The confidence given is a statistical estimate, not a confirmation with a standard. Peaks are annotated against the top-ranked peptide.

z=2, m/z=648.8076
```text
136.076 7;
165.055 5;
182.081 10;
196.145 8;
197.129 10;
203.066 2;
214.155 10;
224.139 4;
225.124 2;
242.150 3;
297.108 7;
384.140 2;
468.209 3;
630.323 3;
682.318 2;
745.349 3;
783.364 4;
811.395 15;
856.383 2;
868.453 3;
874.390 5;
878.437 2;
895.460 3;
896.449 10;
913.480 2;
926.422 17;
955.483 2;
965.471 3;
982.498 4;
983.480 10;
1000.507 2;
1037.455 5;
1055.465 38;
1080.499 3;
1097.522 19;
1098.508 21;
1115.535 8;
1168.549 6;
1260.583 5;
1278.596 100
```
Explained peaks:
182.081 → y1 +Y
297.108 → y2 +D
384.140 → y3 +S
811.395 → y7
926.422 → y8 +D
1055.465 → y9 +E
1168.549 → y10 +L
242.150 → b2 +QL
913.480 → b8
1000.507 → b9 +S
1115.535 → b10 +D
1037.455 → y9-H2O
224.139 → b2-H2O
225.124 → b2-NH3
468.209 → b4-H2O
682.318 → b6-NH3
783.364 → b7-NH3
895.460 → b8-H2O
896.449 → b8-NH3
982.498 → b9-H2O
983.480 → b9-NH3
1097.522 → b10-H2O
1098.508 → b10-NH3
214.155 → a2
203.066 → internal SD
136.076 → immonium Y
Proposed peptides:
1. QLEDGRTLSDY: secure
PTMs: none
Theoretical neutral mass: 1295.5994 Da
Intensity explained: 58%
Cleavages seen: 7 of 10
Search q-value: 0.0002
Order not shown by the fragments: G5-L8

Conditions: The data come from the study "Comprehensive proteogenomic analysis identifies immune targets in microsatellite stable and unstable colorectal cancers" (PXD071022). Species sampled: Homo sapiens. Conditions of this sample: material: primary tumor tissue (colon); clinical group: colorectal adenocarcinoma; extract: HLA class I peptides (W6/32 immunoprecipitation). Enzyme: none (no digestion step). Acquired on Orbitrap Ascend.